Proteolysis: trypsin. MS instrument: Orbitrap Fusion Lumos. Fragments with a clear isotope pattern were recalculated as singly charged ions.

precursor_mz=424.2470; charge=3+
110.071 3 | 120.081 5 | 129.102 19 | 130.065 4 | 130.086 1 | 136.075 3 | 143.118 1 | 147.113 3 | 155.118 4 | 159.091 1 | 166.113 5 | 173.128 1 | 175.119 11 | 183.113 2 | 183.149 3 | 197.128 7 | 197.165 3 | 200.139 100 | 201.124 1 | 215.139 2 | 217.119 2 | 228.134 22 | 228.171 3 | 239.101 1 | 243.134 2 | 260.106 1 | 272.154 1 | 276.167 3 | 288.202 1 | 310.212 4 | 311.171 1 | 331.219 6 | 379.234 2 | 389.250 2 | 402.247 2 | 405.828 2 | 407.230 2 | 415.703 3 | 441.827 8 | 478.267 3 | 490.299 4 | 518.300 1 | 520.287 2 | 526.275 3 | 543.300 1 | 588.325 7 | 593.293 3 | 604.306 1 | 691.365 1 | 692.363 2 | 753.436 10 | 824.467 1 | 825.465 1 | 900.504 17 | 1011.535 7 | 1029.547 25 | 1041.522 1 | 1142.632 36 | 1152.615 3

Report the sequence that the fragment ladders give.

The neutral mass of the precursor (m/z 424.2470, 3+) is 1269.719 Da.

The y series is read from the C-terminus and starts from water plus a proton (19.018):
y1 175.119: +156.101 = R
y2 331.219: +156.100 = R
y4 543.300: +212.081 = a gap (could be D + P, in either order)
y6 753.436: +210.136 = a gap (could be L/I + P, in either order)
y7 900.504: +147.068 = F
y8 1029.547: +129.043 = E
y9 1142.632: +113.085 = L/I
MH+ exceeds the last y ion by 128.09, corresponding to K

Combined: KLEF(210.136 Da)(212.081 Da)RR. These steps give only the mass of each gap. L stands for leucine or isoleucine, which have the same mass.

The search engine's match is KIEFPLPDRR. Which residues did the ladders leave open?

- PL: calculated 210.137, observed 210.136
- PD: calculated 212.080, observed 212.081
Calculated mass 1269.719 Da; observed 1269.719 Da.

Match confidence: 0.99
Interpreted peaks: 175.119 [y1 +R]; 331.219 [y2 +R]; 166.113 [y2^2]; 543.300 [y4 +PD]; 272.154 [y4^2]; 753.436 [y6 +PL]; 900.504 [y7 +F]; 1029.547 [y8 +E]; 1142.632 [y9 +I]; 518.300 [b4]; 526.275 [y4-17]; 1011.535 [y8-18]; 490.299 [a4]; 120.081 [immonium F]